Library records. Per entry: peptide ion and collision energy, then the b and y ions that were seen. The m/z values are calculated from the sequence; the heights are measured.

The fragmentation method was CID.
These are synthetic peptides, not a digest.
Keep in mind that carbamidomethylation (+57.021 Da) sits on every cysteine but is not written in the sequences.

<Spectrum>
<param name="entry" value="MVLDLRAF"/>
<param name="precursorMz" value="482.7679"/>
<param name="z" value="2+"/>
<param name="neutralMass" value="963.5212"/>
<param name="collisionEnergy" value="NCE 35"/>
<mz>166.086 231.116 237.123 344.200 367.713 393.224 400.228 417.248 459.227 506.309 572.311 621.336 728.412 734.420 799.449 833.488</mz>
<intensity>2 38 3 9 4 6 3 1 10 12 2 23 4 100 5 5</intensity>
<annotation>"y1" "b2" "y2" "b3" "y6 2+" "y3" "b7 2+" "y7 2+" "b4" "y4" "b5" "y5" "b6" "y6" "b7" "y7"</annotation>
</Spectrum>

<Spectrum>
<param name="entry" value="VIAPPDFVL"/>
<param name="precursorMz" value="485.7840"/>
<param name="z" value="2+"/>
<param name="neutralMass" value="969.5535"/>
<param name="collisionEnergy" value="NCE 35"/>
<mz>213.160 231.170 284.197 378.239 381.250 590.318 593.329 687.371 740.398 758.408 839.466</mz>
<intensity>13 7 24 11 7 7 7 40 36 16 100</intensity>
<annotation>"b2" "y2" "b3" "y3" "b4" "y5" "b6" "y6" "b7" "y7" "b8"</annotation>
</Spectrum>

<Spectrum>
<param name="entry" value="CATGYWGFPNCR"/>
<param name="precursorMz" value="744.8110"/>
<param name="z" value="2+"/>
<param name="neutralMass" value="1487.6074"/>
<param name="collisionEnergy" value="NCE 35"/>
<mz>232.075 333.123 375.671 390.144 449.193 546.245 553.208 578.753 629.277 664.796 693.314 739.287 750.335 796.308 936.414 943.377 1040.429 1099.478 1154.472 1156.499 1257.547 1314.503</mz>
<intensity>2 4 3 2 2 100 12 2 9 5 23 3 46 7 55 43 3 9 2 14 13 3</intensity>
<annotation>"b2" "b3" "y6 2+" "b4" "y3" "y4" "b5" "y9 2+" "y10 2+" "y11 2+" "y5" "b6" "y6" "b7" "y7" "b8" "b9" "y8" "b10" "y9" "y10" "b11"</annotation>
</Spectrum>

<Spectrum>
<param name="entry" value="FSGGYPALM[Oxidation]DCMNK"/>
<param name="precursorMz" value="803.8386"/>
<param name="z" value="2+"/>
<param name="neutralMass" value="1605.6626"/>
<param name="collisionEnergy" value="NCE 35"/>
<mz>392.196 512.214 548.235 552.227 609.267 629.767 658.278 667.254 680.304 686.788 793.388 814.289 927.373 940.423 998.410 1055.450 1095.463 1258.526 1315.548 1346.521 1372.569 1460.564</mz>
<intensity>1 16 15 4 1 5 2 5 3 8 3 6 8 3 4 3 100 3 1 1 2 2</intensity>
<annotation>"y3" "b5" "y9 2+" "y4" "b6" "y10 2+" "y11 2+" "y5" "b7" "y12 2+" "b8" "y6" "y7" "b9" "y8" "b10" "y9" "y10" "y11" "b12" "y12" "b13"</annotation>
</Spectrum>

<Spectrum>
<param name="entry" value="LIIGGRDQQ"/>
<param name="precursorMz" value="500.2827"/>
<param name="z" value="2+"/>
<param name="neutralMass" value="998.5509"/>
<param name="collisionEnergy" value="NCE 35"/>
<mz>147.076 227.175 340.259 387.199 397.281 427.248 443.741 603.284 660.306 725.430 773.390 853.489</mz>
<intensity>5 47 12 100 5 5 9 14 58 5 95 12</intensity>
<annotation>"y1" "b2" "b3" "y7 2+" "b4" "b8 2+" "y8 2+" "y5" "y6" "b7" "y7" "b8"</annotation>
</Spectrum>

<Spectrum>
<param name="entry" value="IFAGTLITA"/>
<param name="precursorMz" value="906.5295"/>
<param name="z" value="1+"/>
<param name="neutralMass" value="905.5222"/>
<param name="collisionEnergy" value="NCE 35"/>
<mz>389.218 490.266 575.340 603.350 716.434 817.482</mz>
<intensity>4 3 7 48 100 57</intensity>
<annotation>"b4" "b5" "y6" "b6" "b7" "b8"</annotation>
</Spectrum>

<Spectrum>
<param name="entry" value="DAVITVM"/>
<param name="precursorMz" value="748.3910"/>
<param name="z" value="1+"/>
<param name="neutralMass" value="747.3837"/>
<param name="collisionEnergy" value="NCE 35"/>
<mz>286.140 399.224 463.258 500.271 599.340</mz>
<intensity>9 13 7 22 100</intensity>
<annotation>"b3" "b4" "y4" "b5" "b6"</annotation>
</Spectrum>

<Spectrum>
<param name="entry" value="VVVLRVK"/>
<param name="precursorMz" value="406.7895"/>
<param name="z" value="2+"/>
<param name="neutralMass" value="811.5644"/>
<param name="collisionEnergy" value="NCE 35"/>
<mz>147.113 199.144 298.213 307.721 357.255 402.282 515.366 567.398 614.435 666.466 713.503</mz>
<intensity>1 23 5 22 14 3 21 3 100 6 4</intensity>
<annotation>"y1" "b2" "b3" "y5 2+" "y6 2+" "y3" "y4" "b5" "y5" "b6" "y6"</annotation>
</Spectrum>

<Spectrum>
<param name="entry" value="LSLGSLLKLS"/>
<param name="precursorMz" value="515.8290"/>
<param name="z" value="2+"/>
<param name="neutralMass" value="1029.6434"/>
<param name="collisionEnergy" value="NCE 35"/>
<mz>201.123 219.134 314.207 347.229 371.229 406.766 415.771 458.261 459.287 460.313 463.308 571.345 573.397 660.429 684.429 717.451 812.524 830.535 917.567 925.608</mz>
<intensity>21 33 3 41 12 55 26 10 9 33 79 14 16 21 34 48 100 40 7 48</intensity>
<annotation>"b2" "y2" "b3" "y3" "b4" "b8 2+" "y8 2+" "b5" "y9 2+" "y4" "b9 2+" "b6" "y5" "y6" "b7" "y7" "b8" "y8" "y9" "b9"</annotation>
</Spectrum>

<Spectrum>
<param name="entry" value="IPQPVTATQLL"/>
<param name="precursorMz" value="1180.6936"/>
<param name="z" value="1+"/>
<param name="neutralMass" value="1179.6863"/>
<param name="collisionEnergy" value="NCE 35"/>
<mz>535.324 545.329 636.372 646.377 707.409 808.456 842.498 936.515 970.557 1049.599 1067.609</mz>
<intensity>16 4 6 5 20 9 44 92 14 100 16</intensity>
<annotation>"b5" "y5" "b6" "y6" "b7" "b8" "y8" "b9" "y9" "b10" "y10"</annotation>
</Spectrum>